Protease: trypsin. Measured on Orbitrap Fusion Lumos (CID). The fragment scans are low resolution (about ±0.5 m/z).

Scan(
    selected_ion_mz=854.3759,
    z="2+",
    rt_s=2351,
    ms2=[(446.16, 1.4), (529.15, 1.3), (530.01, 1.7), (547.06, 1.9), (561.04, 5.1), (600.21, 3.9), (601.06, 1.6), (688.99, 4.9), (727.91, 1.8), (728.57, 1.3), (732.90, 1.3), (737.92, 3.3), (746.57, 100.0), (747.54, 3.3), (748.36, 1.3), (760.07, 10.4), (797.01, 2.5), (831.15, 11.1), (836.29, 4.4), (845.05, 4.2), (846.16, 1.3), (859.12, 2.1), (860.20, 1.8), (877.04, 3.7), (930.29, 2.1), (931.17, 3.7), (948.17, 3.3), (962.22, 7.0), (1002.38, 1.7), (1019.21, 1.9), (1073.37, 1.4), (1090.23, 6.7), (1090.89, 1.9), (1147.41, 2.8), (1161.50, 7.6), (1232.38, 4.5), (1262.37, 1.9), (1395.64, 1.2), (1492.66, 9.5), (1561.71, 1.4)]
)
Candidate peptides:
* NTPYAAQMAAQDC(+125.05)AK - high, 99%
PTMs: N-ethylmaleimide on C13; Chemical formula: C71H110N20O25S2; Monoisotopic mass: 1706.7392 Da; Precursor mass error: -1.2 ppm; Bonds covered: 10 of 14; Neutral mass: 1706.737 Da
Peak labels:
y4 561.04
b6-H2O 600.21
y5 688.99
y13++ 746.57
y6 760.07
y7 831.15
parent-H2O++ 845.05
b8-H2O 859.12
b8 877.04
b9-H2O 930.29
b9-NH3 931.17
b9 948.17
y8 962.22
y9 1090.23
b11 1147.41
y10 1161.50
y11 1232.38
b12 1262.37
y13 1492.66